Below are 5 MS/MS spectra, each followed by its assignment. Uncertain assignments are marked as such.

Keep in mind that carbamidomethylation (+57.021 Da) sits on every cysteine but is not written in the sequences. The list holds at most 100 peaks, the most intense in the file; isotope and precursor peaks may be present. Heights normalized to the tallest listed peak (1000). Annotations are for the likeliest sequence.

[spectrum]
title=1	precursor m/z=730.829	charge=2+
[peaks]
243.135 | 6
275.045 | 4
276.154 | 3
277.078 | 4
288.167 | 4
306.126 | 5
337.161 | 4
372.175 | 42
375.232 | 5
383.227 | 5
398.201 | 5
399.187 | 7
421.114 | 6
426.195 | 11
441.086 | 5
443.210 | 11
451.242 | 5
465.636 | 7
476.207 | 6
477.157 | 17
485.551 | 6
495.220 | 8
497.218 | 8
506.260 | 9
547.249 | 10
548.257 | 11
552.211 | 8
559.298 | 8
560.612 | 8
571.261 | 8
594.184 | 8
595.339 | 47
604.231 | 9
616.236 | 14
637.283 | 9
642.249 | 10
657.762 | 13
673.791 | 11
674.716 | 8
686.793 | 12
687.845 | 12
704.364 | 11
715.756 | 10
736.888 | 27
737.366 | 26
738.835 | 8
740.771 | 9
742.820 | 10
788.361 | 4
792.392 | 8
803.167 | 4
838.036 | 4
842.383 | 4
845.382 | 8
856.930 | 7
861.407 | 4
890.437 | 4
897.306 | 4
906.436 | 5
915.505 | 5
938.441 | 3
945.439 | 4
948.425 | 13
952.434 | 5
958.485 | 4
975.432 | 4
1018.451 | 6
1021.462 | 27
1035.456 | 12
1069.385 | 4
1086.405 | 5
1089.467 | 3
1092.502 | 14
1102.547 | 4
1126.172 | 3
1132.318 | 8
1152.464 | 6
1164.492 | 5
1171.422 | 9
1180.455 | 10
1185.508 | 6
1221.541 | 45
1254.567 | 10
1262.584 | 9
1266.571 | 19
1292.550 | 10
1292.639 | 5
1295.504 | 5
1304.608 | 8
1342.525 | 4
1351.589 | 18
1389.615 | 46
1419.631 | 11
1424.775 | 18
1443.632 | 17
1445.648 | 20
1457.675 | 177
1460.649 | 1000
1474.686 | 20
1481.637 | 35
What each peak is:
1460.649  parent
1389.615  y12
948.425  y8
1035.456  y9
686.793  y12-NH3^2
426.195  b4
704.364  y6
1292.550  y11
495.220  b5-H2O
1185.508  b11
1164.492  y10
398.201  a4
375.232  y3
1086.405  b10
1069.385  b10-NH3
Best match: APQESEDVDDVTR
Assignment confidence: probable
Molecular formula: C58H93N17O27; Intensity explained: 53%; Stretches of unproven order: E6-D7, V8-D10, T12-R13

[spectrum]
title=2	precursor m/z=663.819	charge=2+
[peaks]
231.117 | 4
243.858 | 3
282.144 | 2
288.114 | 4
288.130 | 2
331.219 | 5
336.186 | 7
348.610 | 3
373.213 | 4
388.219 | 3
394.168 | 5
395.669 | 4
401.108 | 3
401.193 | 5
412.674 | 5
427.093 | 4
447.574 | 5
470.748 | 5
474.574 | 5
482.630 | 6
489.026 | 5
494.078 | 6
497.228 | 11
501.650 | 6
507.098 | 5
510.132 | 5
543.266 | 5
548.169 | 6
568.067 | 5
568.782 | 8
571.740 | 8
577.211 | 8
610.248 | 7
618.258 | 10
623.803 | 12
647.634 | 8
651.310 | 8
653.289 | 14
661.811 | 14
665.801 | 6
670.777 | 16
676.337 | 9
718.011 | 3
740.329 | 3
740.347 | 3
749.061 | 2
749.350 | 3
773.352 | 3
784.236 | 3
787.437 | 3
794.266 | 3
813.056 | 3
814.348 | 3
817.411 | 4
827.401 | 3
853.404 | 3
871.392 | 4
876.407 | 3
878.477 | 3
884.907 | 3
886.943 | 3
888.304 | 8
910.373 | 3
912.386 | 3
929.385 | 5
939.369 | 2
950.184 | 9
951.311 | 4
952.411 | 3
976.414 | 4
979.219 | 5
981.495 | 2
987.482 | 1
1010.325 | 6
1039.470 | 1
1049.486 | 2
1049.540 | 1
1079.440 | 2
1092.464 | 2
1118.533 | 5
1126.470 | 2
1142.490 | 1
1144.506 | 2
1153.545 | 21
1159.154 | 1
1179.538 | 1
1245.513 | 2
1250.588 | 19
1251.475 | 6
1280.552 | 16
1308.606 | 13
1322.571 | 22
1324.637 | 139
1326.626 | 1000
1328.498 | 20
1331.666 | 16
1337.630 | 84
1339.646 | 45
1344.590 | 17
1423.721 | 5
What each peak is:
1326.626  parent
676.337  y5
651.310  b6
331.219  y2
1039.470  y8
Best match: SVTEFSEESRR
Assignment confidence: uncertain

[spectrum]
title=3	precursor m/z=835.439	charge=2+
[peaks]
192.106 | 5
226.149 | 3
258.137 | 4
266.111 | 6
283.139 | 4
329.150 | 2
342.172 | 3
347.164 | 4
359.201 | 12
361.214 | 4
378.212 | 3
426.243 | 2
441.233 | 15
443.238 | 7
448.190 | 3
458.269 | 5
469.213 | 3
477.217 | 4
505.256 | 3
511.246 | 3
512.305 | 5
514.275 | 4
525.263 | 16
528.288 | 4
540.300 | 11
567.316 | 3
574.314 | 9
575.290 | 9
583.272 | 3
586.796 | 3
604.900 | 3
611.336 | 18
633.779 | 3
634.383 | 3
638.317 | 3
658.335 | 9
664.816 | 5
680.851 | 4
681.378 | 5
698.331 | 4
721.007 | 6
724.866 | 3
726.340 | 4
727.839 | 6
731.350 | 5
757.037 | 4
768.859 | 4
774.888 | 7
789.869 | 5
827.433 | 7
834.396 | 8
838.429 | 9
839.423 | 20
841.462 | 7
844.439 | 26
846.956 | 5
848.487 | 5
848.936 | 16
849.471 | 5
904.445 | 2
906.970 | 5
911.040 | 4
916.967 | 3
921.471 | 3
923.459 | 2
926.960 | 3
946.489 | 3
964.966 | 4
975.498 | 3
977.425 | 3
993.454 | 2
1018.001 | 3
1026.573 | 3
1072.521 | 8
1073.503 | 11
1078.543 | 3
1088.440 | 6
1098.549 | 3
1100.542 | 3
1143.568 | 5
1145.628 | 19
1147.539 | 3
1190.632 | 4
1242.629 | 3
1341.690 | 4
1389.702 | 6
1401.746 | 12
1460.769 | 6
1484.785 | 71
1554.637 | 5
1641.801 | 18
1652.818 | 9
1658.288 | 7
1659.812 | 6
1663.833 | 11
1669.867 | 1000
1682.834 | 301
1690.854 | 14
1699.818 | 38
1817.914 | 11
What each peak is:
1669.867  parent
1484.785  y13
1145.628  y10
525.263  b5
658.335  y6
266.111  b3-NH3
849.471  b8
283.139  b3
378.212  b4-H2O
426.243  y4
Best match: GQPLEPKVYTMGPPR
Assignment confidence: uncertain

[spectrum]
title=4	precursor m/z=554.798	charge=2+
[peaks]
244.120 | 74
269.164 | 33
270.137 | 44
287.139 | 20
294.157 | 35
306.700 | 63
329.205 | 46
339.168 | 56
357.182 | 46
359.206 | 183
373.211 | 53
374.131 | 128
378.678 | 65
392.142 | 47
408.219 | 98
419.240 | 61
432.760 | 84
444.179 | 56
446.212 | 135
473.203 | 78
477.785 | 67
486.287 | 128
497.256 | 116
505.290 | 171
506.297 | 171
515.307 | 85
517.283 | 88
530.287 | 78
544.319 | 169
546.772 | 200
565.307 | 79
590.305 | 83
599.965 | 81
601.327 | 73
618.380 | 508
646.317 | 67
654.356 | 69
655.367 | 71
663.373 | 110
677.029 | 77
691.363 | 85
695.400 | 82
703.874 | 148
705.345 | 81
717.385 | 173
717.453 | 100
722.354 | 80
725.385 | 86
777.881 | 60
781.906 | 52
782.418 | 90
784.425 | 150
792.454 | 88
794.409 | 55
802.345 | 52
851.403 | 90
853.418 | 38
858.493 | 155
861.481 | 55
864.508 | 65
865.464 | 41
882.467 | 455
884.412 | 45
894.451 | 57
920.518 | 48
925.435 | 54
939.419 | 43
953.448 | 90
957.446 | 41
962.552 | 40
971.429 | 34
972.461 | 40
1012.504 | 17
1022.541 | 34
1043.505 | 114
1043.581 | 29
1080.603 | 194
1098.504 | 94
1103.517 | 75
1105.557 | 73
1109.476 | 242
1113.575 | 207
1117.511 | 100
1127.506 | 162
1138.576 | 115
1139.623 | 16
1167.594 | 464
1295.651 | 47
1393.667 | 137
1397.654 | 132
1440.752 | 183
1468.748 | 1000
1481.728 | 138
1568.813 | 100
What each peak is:
618.380  y6
505.290  y5
374.131  b3-H2O
717.453  y7
432.760  y8^2
705.345  b6
473.203  b4-H2O
864.508  y8
392.142  b3
Best match: EDFVLTVTGK
Assignment confidence: probable
Molecular formula: C50H81N11O17; Intensity explained: 12%; Stretches of unproven order: E1-D2, V7-K10

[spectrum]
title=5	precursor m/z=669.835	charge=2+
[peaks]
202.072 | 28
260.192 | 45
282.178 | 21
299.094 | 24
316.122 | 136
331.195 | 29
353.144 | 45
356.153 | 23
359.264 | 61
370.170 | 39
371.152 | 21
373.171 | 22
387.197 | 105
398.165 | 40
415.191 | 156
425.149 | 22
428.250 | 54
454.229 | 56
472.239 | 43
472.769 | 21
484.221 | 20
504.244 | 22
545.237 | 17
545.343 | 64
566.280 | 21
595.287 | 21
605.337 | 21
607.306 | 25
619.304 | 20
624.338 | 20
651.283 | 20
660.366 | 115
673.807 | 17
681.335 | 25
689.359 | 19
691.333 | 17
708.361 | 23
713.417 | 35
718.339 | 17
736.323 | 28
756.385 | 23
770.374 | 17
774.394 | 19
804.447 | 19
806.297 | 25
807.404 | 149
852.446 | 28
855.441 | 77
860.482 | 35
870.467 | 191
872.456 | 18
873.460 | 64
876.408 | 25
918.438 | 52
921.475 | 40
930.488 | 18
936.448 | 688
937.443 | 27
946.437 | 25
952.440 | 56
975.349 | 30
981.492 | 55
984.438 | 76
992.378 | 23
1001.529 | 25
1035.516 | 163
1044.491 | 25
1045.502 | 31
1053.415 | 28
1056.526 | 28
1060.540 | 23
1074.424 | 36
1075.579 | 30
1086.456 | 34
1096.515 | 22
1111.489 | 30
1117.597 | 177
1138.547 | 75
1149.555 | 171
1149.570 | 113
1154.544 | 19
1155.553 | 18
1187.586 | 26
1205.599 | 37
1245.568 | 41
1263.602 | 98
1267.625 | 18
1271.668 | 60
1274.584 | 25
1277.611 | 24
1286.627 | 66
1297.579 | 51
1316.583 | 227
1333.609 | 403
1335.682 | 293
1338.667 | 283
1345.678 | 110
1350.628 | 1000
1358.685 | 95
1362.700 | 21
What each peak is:
1338.667  parent
984.438  y8
331.195  y3
736.323  y6-H2O
607.306  y5
1154.544  y10
1267.625  y11
1155.553  y10+i
Best match: ALGITEM[+15.9949]FEPSK
Assignment confidence: probable
Molecular formula: C59H95N13O20S; Intensity explained: 7%; Source protein: Glia-derived nexin (Serpine2, Q07235); Species: Mus musculus; Stretches of unproven order: G3-I4, T5-M7, F8-E9, P10-K12

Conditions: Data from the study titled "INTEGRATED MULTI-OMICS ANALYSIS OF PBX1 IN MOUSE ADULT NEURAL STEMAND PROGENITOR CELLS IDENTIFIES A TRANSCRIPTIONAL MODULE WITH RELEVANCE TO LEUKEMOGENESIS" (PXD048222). Material from Mus musculus was analysed. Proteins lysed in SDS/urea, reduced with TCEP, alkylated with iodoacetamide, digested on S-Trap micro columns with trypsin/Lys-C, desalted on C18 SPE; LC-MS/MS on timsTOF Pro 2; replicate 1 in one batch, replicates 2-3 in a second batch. Digestion of the proteins employed trypsin. Instrument | timsTOF Pro 2. Charge deconvolution was applied to those fragments whose charge was readable.